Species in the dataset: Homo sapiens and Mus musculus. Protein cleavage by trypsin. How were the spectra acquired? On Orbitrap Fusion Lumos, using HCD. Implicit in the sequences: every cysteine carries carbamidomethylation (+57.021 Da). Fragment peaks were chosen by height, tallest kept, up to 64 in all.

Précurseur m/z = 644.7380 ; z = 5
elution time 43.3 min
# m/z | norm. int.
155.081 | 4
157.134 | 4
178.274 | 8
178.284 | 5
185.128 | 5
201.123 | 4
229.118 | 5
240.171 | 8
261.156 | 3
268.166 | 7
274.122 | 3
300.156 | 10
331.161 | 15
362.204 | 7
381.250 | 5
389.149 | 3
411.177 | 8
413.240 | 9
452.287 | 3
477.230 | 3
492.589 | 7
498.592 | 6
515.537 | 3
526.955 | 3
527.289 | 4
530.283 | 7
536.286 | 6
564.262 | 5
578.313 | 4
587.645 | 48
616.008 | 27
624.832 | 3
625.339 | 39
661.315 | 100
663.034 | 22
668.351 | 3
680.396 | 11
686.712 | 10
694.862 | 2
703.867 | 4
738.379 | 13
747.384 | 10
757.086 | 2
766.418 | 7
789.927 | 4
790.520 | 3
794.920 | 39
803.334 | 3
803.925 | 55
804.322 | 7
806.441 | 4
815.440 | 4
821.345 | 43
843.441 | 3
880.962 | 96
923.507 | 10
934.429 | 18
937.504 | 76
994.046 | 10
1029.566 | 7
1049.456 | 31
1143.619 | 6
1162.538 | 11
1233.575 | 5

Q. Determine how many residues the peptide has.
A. Number of residues: 30.

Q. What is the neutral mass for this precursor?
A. 3218.654 Da, where the mass equals 5 times (m/z − 1.00728).

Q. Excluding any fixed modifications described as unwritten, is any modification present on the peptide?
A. No, there is none to report.

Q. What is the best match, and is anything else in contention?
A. YRQVASHVGLHSASIPGILALDLCPSDTNK 0.99

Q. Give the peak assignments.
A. int. PG = 155.081, int. LA-CO = 157.134, int. LA = 185.128, int. SI = 201.123, int. LD = 229.118, y2 = 261.156, int. IPG = 268.166, y5-NH3²⁺ = 274.122, int. ALD = 300.156, y6²⁺ = 331.161, y3 = 362.204, int. IPGI = 381.250, int. DLC = 389.149, y7²⁺ = 411.177, int. LALD = 413.240, int. PGILA = 452.287, y4 = 477.230, b14³⁺ = 498.592, b15³⁺ = 536.286, y5 = 564.262, b17³⁺ = 587.645, b11²⁺ = 624.832, b18³⁺ = 625.339, y6 = 661.315, b19³⁺ = 663.034, b12²⁺ = 668.351, b20³⁺ = 686.712, b13-H2O²⁺ = 694.862, b13²⁺ = 703.867, b14-H2O²⁺ = 738.379, b14²⁺ = 747.384, b15-H2O²⁺ = 794.920, y7-H2O = 803.334, b15²⁺ = 803.925, y7-NH3 = 804.322, y7 = 821.345, b16-H2O²⁺ = 843.441, b17²⁺ = 880.962, y8 = 934.429, b18²⁺ = 937.504, b19²⁺ = 994.046, b20²⁺ = 1029.566, y9 = 1049.456, b22²⁺ = 1143.619, y10 = 1162.538, y11 = 1233.575

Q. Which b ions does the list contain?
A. b11, b12, b13, b14, b15, b17, b18, b19, b20 and b22.

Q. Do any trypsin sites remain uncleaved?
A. 1 found, after R2.